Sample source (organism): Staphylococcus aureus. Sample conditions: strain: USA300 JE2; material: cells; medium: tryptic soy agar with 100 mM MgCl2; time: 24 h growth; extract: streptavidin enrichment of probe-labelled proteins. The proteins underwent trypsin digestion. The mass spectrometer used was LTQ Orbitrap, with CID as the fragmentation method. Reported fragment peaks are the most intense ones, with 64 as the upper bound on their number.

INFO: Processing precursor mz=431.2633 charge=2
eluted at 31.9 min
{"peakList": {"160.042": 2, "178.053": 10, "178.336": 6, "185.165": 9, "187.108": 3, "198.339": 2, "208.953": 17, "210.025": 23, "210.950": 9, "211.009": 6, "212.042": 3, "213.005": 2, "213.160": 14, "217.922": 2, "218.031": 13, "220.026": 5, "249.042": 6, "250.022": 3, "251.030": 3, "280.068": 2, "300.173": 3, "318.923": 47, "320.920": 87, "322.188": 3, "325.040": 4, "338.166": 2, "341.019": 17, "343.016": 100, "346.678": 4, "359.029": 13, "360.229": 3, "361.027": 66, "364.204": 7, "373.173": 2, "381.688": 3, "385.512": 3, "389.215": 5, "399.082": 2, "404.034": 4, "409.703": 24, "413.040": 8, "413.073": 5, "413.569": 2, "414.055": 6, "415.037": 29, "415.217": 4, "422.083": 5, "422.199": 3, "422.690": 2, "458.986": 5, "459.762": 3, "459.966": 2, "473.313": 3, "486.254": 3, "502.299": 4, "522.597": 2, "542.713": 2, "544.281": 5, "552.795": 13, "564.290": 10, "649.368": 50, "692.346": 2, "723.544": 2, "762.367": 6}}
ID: VIFLVDR
Confidence in the match: leaning, 70%
Identified fragments:
185.165: a2
213.160: b2
360.229: b3
389.215: y3
473.313: b4
502.299: y4
649.368: y5